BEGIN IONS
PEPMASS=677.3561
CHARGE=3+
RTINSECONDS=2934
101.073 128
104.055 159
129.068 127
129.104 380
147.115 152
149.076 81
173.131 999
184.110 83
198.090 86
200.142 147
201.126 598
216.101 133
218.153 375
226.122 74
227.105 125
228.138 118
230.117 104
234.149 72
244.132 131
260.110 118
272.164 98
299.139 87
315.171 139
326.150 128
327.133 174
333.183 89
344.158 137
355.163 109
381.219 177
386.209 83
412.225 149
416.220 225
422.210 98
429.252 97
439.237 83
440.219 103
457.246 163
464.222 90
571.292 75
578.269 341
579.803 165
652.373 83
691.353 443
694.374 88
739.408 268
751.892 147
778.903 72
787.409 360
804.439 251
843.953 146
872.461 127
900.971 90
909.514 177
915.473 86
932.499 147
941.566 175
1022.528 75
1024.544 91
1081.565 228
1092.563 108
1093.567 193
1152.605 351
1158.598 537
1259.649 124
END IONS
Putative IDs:
1. AGTNLADKTPEQLLNMDAK (prob. 99%)
Modifications: none
Molecular formula: C85H144N24O31S
Monoisotopic mass: 2029.0150 Da
Share of listed intensity explained: 67%
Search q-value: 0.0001
From protein: Probable manganese-dependent inorganic pyrophosphatase (ppaC, A0AAW9JYZ6)
Taxon: Carnobacterium maltaromaticum
Fragment matches: 147.115 [y1+], 218.153 [y2+], 333.183 [y3+], 464.222 [y4+], 578.269 [y5+], 691.353 [y6+], 804.439 [y7+], 932.499 [y8+], 1158.598 [y10+], 579.803 [y10++], 1259.649 [y11+], 694.374 [y12++], 751.892 [y13++], 787.409 [y14++], 843.953 [y15++], 900.971 [y16++], 129.068 [b2+], 230.117 [b3+], 344.158 [b4+], 457.246 [b5+], 386.209 [b8++], 872.461 [b9+], 129.104 [y1-H2O+], 200.142 [y2-H2O+], 201.126 [y2-NH3+], 315.171 [y3-H2O+], 915.473 [y8-NH3+], 571.292 [y10-NH3++], 778.903 [y14-NH3++], 326.150 [b4-H2O+], 327.133 [b4-NH3+], 439.237 [b5-H2O+], 440.219 [b5-NH3+], 101.073 [a2+], 429.252 [a5+], 198.090 [internal TN-H2O], 216.101 [internal TN], 227.105 [internal PE], 228.138 [internal NL], 244.132 [internal DK], 355.163 [internal PEQ], 416.220 [internal ADKT], 104.055 [immonium M]
Further peaks fit a co-eluting peptide: SIAGDGLSTAVFSK/2 at m/z 676.87, with 234.149 [y2+], 272.164 [b3+], 381.219 [y3+], 652.373 [y6+], 739.408 [y7+], 909.514 [y9+], 1024.544 [y10+], 1081.565 [y11+], 1152.605 [y12+]

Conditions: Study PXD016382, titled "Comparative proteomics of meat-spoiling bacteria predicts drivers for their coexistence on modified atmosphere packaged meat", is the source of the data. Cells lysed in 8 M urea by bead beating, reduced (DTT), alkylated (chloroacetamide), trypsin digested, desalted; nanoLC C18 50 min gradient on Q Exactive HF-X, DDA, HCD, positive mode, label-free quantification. Conditions of this sample: material: bacterial cells; medium: meat simulation medium; time: exponential growth phase. Peptides were generated by digestion with trypsin. Instrument: Q Exactive HF-X, HCD.